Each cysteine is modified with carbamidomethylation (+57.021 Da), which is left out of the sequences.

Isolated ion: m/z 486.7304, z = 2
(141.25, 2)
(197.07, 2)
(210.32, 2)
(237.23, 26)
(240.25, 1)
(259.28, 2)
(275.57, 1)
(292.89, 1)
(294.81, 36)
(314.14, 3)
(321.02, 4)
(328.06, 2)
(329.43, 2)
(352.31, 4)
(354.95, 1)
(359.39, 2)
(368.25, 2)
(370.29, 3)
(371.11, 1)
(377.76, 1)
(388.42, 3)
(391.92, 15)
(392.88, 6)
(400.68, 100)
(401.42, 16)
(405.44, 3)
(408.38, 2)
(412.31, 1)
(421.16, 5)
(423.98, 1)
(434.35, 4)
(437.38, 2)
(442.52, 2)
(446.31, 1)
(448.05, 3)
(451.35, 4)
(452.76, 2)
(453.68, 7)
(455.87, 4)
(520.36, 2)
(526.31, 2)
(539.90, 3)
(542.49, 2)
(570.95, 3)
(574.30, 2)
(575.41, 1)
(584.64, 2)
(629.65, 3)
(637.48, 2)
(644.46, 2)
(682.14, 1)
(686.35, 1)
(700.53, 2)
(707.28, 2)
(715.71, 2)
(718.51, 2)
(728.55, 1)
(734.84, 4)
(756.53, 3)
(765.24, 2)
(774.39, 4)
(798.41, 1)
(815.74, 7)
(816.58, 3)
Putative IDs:
1. QSQGDGQPR 0.30
Measured neutral mass: 971.446 Da
Peaks accounted for:
| m/z | ion |
|---|---|
| 400.68 | y(3) +QPR |
| 629.65 | y(6) +GDG |
| 401.42 | b(4) |

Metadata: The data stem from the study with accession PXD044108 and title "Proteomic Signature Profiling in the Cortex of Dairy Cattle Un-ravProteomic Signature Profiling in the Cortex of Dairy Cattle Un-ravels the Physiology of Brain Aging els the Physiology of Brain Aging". Taxonomy: Bos taurus. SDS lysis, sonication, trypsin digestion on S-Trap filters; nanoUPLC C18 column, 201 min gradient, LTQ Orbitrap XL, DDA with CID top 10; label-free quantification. Conditions of this sample: material: brain cortex; health: healthy; treatment: adult (7-12 years). The peptides result from digestion with trypsin. Fragmentation technique: CID. Low-resolution MS/MS; allow 0.5 m/z on fragment masses.